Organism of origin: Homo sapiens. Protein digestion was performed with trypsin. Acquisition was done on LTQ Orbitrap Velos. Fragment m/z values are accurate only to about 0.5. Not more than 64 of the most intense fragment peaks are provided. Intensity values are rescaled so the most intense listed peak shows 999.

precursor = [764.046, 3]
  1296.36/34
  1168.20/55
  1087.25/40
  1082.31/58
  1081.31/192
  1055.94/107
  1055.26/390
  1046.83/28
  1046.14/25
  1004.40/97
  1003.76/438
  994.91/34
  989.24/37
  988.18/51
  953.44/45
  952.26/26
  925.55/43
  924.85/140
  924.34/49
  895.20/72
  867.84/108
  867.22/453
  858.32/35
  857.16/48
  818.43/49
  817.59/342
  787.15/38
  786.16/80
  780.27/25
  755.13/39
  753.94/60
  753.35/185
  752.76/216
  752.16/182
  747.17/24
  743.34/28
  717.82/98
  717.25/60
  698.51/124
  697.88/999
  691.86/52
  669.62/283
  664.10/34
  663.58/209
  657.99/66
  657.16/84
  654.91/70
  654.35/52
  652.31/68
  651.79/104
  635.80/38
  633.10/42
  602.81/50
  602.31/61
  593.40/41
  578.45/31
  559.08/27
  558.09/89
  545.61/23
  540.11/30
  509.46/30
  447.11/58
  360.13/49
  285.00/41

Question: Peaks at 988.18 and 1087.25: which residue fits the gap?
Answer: The distance between the peaks is 99.07, which fits the residue mass of valine (V), 99.07.

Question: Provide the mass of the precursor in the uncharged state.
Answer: Using (m/z − 1.00728) × 3, the mass is 2289.116 Da.

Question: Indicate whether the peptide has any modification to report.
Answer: The answer is no.

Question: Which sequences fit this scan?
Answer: LAGKPTHVNVSVVMAEVDGTCY [confident, 99%]

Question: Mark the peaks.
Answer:
b17++: 867.22
b20++: 1003.76
b21++: 1055.26
b16++: 817.59
b20+++: 669.62
b15++: 752.76
b18++: 924.85
b13++: 651.79
b14++: 717.82
y5: 558.09
y6: 657.16
y7: 786.16
b12++: 602.31
y9: 988.18
y8: 857.16
y2: 285.00
y10: 1087.25
y7 isotope: 787.15
y9 isotope: 989.24
y5-H2O: 540.11
y5 isotope: 559.08

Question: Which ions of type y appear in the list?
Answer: y2, y5, y6, y7, y8, y9 and y10.